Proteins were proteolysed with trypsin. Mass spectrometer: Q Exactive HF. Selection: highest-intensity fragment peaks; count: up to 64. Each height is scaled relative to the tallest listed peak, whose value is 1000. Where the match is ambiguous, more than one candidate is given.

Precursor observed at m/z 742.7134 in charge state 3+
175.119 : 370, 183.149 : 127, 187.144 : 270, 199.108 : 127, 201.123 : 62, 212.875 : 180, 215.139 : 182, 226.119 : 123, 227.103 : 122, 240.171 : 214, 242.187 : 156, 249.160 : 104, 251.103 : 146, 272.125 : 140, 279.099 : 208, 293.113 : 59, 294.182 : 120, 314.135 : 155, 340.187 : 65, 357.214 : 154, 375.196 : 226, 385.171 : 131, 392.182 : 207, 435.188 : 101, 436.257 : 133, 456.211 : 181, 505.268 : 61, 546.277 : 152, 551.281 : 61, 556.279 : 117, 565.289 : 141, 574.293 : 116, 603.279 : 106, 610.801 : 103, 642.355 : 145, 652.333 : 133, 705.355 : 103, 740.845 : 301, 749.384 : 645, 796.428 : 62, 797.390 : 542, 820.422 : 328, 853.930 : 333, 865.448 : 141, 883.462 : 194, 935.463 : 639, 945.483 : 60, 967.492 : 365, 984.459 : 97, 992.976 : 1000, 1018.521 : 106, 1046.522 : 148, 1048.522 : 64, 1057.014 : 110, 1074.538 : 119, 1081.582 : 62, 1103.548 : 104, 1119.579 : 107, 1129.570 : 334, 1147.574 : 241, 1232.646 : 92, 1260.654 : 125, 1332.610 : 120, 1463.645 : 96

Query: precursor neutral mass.
2225.118 Da, calculated as (m/z − 1.00728) × 3.

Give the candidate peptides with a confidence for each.
IKDYLLMEEEFIRNQER
Chance of being right: 0.99
Alternatives: n/a

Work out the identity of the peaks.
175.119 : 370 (y1), 183.149 : 127 (n/a), 187.144 : 270 (n/a), 199.108 : 127 (n/a), 201.123 : 62 (n/a), 212.875 : 180 (n/a), 215.139 : 182 (n/a), 226.119 : 123 (n/a), 227.103 : 122 (n/a), 240.171 : 214 (n/a), 242.187 : 156 (b2), 249.160 : 104 (n/a), 251.103 : 146 (n/a), 272.125 : 140 (n/a), 279.099 : 208 (n/a), 293.113 : 59 (n/a), 294.182 : 120 (n/a), 314.135 : 155 (n/a), 340.187 : 65 (b3-NH3), 357.214 : 154 (b3), 375.196 : 226 (n/a), 385.171 : 131 (n/a), 392.182 : 207 (internal DYL), 435.188 : 101 (n/a), 436.257 : 133 (n/a), 456.211 : 181 (n/a), 505.268 : 61 (internal DYLL), 546.277 : 152 (y8++), 551.281 : 61 (n/a), 556.279 : 117 (n/a), 565.289 : 141 (n/a), 574.293 : 116 (n/a), 603.279 : 106 (n/a), 610.801 : 103 (y9++), 642.355 : 145 (n/a), 652.333 : 133 (n/a), 705.355 : 103 (n/a), 740.845 : 301 (y11++), 749.384 : 645 (n/a), 796.428 : 62 (n/a), 797.390 : 542 (y12++), 820.422 : 328 (n/a), 853.930 : 333 (y13++), 865.448 : 141 (n/a), 883.462 : 194 (n/a), 935.463 : 639 (y14++), 945.483 : 60 (y7-NH3), 967.492 : 365 (n/a), 984.459 : 97 (y15-NH3++), 992.976 : 1000 (y15++), 1018.521 : 106 (n/a), 1046.522 : 148 (n/a), 1048.522 : 64 (y16-NH3++), 1057.014 : 110 (y16++), 1074.538 : 119 (y8-NH3), 1081.582 : 62 (n/a), 1103.548 : 104 (n/a), 1119.579 : 107 (n/a), 1129.570 : 334 (n/a), 1147.574 : 241 (n/a), 1232.646 : 92 (n/a), 1260.654 : 125 (n/a), 1332.610 : 120 (y10-NH3), 1463.645 : 96 (y11-NH3)

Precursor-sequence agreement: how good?
The calculated m/z equals 742.7123; accordingly, the error equals +1.5 ppm.

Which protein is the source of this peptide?
AAA+ ATPase domain-containing protein (DPMN_071400, A0A9D3Z281), residues 68 to 84.

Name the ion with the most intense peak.
m/z 992.976: y15++, the last 15 residues (DYLLMEEEFIRNQER), charge 2+.

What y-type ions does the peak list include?
y1, y8, y9, y11, y12, y13, y14, y15 and y16.